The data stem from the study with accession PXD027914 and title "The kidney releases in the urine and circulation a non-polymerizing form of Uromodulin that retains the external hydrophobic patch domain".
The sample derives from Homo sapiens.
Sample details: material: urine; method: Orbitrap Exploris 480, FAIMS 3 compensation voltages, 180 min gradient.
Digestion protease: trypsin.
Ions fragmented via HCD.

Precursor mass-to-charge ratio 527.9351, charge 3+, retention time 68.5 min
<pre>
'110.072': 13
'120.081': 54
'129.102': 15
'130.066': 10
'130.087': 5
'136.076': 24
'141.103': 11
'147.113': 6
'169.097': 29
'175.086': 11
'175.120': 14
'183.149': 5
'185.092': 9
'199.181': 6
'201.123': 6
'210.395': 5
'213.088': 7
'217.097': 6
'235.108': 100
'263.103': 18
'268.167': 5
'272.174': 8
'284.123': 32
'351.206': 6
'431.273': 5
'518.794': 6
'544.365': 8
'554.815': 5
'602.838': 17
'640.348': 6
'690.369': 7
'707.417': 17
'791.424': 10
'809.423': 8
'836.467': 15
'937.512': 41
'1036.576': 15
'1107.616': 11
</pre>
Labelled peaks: 120.08 is imm F; 129.10 is y1-H2O; 130.09 is y1-NH3; 136.08 is imm Y; 141.10 is internal-PA-CO; 147.11 is y1; 169.10 is internal-PA; 185.09 is internal-DP-CO; 201.12 is internal-VT; 213.09 is internal-DP; 235.11 is a2; 263.10 is b2; 268.17 is internal-PAV; 284.12 is internal-DPA; 431.27 is y3; 518.79 is y8 2+; 602.84 is y10 2+; 707.42 is y5; 836.47 is y6; 937.51 is y7; 1036.58 is y8; 1107.62 is y9
Putative peptide: DFDPAVTEYIQRK
Confidence: 99%
Formula: C71H108N18O23
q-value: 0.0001
Measured neutral mass: 1580.783 Da
Residues whose order the peaks leave open: D1-F2, Y9-I10, Q11-R12